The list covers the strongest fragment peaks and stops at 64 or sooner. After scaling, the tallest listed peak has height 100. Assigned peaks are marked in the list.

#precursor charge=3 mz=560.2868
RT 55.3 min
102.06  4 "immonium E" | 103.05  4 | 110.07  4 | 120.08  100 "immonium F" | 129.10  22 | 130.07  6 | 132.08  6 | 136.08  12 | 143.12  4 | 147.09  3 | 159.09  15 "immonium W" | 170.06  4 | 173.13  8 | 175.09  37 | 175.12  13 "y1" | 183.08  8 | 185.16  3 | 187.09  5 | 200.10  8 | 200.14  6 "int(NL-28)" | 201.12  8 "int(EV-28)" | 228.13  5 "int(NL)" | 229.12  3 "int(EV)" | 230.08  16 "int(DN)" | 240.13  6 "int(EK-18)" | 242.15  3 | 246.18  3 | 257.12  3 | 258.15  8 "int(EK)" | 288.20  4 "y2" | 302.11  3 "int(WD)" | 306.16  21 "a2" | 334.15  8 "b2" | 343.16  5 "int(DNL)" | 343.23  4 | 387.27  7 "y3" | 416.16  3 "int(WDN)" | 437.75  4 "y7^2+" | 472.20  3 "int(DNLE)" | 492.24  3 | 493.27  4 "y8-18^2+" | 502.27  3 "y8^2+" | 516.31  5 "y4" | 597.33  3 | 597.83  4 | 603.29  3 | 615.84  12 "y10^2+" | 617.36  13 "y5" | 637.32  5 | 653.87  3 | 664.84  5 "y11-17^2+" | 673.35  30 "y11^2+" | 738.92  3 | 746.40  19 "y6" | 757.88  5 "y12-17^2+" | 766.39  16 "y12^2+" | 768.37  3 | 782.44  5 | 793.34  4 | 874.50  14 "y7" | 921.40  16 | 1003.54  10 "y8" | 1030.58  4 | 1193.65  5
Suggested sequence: FWDNLEKETEVLR
Estimated probability: 99%
Not ruled out: none
Modifications: none
Formula: C76H115N19O24
Species: Felis catus
Neutral mass: 1677.839 Da
Peptide ends: one end was not made by the enzyme

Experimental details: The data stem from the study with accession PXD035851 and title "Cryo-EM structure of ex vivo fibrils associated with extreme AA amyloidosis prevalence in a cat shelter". The sample was prepared from Felis catus. AA amyloid fibrils were extracted post-mortem from the kidney of a domestic short hair cat that died of renal failure in a shelter with high AA amyloidosis prevalence. The fibril extract was analysed by cryo-EM for structure and by LC-MS/MS to identify the fibril protein (serum amyloid A). There is a single proteomics run and no comparison groups. The sample: strain: domestic short hair; material: kidney; health: AA amyloidosis with renal failure; setting: animal shelter. The proteins underwent trypsin digestion. Instrument used: Q Exactive. Fragmentation used: HCD.